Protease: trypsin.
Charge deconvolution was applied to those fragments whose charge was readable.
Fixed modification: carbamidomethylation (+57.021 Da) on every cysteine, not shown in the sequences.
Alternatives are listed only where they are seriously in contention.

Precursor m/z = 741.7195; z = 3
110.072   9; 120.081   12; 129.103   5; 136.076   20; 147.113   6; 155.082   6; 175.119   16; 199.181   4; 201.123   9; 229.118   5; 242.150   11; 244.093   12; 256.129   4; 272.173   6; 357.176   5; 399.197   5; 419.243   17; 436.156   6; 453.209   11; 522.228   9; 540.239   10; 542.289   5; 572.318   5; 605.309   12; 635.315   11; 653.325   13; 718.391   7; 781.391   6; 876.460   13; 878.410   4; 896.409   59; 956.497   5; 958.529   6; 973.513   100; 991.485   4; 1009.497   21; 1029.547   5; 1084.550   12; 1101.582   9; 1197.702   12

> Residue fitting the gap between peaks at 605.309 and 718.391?
The two peaks differ by 113.082; this matches leucine or isoleucine (L/I), residue mass 113.084.

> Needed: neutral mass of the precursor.
M = (m/z − 1.00728) × 3 = 2222.137 Da.

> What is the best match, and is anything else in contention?
#1 HSEVSLQDLLQPGTLADLMR (almost certain)

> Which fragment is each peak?
110.07 -> immonium H, 155.08 -> int. PG, 175.12 -> y1, 201.12 -> int. SL, 229.12 -> int. EV, 242.15 -> int. LQ, 244.09 -> int. QD, 256.13 -> int. PGT, 357.18 -> int. LQD, 419.24 -> y3, 453.21 -> b4, 522.23 -> b5-H2O, 540.24 -> b5, 542.29 -> y10-H2O 2+, 605.31 -> y5, 635.32 -> b6-H2O, 653.33 -> b6, 718.39 -> y6, 781.39 -> b7, 876.46 -> y8, 896.41 -> b8, 973.51 -> y9, 991.49 -> b9-H2O, 1009.50 -> b9, 1084.55 -> y10-NH3

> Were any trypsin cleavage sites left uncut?
No site was missed.

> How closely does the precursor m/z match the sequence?
Compared with the calculated m/z (741.7194), the error amounts to +0.1 ppm.

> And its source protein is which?
uS12 prolyl 3-hydroxylase (SFRICE_018740, A0A2H1WUM9, Spodoptera frugiperda), residues 439 to 458 (not unique: other genes encoding it, 1).